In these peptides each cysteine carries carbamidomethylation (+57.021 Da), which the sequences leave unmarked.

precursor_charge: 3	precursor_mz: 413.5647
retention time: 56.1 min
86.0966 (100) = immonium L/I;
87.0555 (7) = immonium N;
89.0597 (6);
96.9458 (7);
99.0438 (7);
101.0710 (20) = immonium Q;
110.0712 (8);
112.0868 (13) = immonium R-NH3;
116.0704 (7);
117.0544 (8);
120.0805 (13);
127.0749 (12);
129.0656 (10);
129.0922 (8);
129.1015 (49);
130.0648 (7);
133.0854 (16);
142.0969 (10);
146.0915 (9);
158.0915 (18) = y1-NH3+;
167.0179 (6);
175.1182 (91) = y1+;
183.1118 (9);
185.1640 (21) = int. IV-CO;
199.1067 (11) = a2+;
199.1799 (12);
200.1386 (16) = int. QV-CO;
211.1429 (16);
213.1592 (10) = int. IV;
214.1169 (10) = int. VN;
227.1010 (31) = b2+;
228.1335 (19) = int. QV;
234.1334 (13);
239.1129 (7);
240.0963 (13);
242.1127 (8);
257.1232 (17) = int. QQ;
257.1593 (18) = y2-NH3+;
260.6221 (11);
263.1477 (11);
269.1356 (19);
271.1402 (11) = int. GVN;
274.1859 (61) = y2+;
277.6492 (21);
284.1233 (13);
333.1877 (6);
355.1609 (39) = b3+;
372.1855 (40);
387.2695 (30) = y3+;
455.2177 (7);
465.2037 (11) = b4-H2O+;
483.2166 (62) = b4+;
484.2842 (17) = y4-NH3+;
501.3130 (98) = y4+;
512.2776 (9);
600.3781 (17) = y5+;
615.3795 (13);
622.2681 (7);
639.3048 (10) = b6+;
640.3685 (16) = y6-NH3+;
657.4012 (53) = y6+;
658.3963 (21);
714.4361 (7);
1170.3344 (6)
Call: PEQQVGVNIVR (confidence 99%)
Mods: none
Molecular formula: C53H91N17O17
Precursor mass error: -4.5 ppm
Backbone bonds with an ion: 9 of 10
Neutral mass: 1237.672 Da
Cleavage: one end was not made by the enzyme
Order not fixed by the main ion series: P1-E2

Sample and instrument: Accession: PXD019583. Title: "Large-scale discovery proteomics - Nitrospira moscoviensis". Source organism: Nitrospira moscoviensis. Sample details: run type: fraction series; strain: M-1; genome: NZ_CP011801.1; material: cells; medium: NOB mineral salts medium with nitrite; setting: membrane bioreactor, steady state; extract: soluble protein fraction, high pH reversed-phase fractionated; fraction: high pH fraction 6. The protein sample was treated with trypsin for digestion. Data acquired on Q Exactive.